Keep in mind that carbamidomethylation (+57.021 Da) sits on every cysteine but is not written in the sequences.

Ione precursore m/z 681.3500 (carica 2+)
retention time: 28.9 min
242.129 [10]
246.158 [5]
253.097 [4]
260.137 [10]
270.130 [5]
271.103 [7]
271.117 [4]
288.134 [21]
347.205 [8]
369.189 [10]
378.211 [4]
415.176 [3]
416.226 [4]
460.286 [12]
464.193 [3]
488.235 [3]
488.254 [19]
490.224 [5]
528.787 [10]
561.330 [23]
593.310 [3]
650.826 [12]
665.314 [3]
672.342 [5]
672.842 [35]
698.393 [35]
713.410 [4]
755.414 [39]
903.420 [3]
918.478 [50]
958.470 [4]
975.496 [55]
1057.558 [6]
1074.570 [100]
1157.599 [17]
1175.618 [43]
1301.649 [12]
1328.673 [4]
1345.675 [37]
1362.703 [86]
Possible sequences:
  WTVGYGHTLTAR | high
Precursor error: -2.4 ppm | Bond coverage: 10 of 11 | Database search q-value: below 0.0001 | Order not shown by the fragments: A11-R12
Labelled peaks: y10+ = 1074.570 | y9+ = 975.496 | y8+ = 918.478 | y11+ = 1175.618 | y7+ = 755.414 | prec-NH3++ = 672.842 | y6+ = 698.393 | y5+ = 561.330 | b2+ = 288.134 | y9++ = 488.254 | y11-H2O+ = 1157.599 | y4+ = 460.286 | y10-H2O++ = 528.787 | b3-H2O+ = 369.189 | a2+ = 260.137 | y3+ = 347.205 | prec-H2O++ = 672.342 | y2+ = 246.158 | y9-NH3+ = 958.470 | y7++ = 378.211

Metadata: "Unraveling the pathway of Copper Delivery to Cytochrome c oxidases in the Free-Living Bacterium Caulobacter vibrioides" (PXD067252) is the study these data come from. Sampled organism(s): Caulobacter vibrioides NA1000. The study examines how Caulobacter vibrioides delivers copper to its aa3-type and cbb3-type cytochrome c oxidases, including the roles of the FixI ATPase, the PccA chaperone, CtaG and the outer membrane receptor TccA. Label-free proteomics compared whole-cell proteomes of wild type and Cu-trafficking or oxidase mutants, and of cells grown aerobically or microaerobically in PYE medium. The sample: strain: NA1000; material: whole cells. Digested with trypsin. Acquired on timsTOF Pro.